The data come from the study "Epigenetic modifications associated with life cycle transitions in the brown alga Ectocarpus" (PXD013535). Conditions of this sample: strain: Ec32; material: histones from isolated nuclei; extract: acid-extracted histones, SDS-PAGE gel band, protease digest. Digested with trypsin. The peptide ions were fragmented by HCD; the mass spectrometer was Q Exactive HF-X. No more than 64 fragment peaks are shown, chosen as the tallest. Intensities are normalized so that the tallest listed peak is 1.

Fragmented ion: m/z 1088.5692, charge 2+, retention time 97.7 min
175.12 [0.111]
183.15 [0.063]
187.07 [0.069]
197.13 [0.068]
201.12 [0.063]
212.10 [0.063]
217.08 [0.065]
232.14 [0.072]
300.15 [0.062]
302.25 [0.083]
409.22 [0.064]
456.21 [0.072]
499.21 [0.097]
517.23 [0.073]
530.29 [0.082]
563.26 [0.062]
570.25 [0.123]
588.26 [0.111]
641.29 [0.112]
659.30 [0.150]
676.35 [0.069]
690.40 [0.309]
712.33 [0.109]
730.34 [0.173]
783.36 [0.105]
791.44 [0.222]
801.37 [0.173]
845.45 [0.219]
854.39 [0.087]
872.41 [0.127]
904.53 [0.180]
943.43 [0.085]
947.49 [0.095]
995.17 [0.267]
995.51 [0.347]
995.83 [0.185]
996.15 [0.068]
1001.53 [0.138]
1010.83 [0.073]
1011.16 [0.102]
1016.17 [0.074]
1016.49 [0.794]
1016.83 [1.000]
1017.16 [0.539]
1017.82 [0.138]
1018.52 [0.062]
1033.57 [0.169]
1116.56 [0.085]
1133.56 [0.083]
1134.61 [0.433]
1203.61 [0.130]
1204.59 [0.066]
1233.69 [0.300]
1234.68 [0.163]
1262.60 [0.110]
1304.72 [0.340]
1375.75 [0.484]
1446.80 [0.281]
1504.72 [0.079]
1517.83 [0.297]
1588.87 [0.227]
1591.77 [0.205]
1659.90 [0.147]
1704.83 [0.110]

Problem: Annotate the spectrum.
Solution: 175.12 [y1 +R] | 409.22 [y3 +SF] | 690.40 [y6 +PLA] | 791.44 [y7 +T] | 904.53 [y8 +L] | 1033.57 [y9 +E] | 1134.61 [y10 +T] | 1233.69 [y11 +V] | 1304.72 [y12 +A] | 1375.75 [y13 +A] | 1446.80 [y14 +A] | 1517.83 [y15 +A] | 1588.87 [y16 +A] | 1659.90 [y17 +A] | 217.08 [b2 +TD] | 517.23 [b6] | 588.26 [b7 +A] | 659.30 [b8 +A] | 730.34 [b9 +A] | 801.37 [b10 +A] | 872.41 [b11 +A] | 499.21 [b6-H2O] | 570.25 [b7-H2O] | 641.29 [b8-H2O] | 712.33 [b9-H2O] | 783.36 [b10-H2O] | 201.12 [int VT]

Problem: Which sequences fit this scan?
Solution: TDTGAAAAAAAAVTELTPLASFR, near certain

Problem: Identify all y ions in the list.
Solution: y1, y3, y6, y7, y8, y9, y10, y11, y12, y13, y14, y15, y16 and y17.

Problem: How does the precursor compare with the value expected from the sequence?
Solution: Calculated m/z 1088.5659 implies an error of +3.1 ppm.

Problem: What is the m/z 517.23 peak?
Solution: m/z: 517.23 | Ion: b6 | Description: the first 6 residues (TDTGAA), charge 1+

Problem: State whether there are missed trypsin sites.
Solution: No site was missed.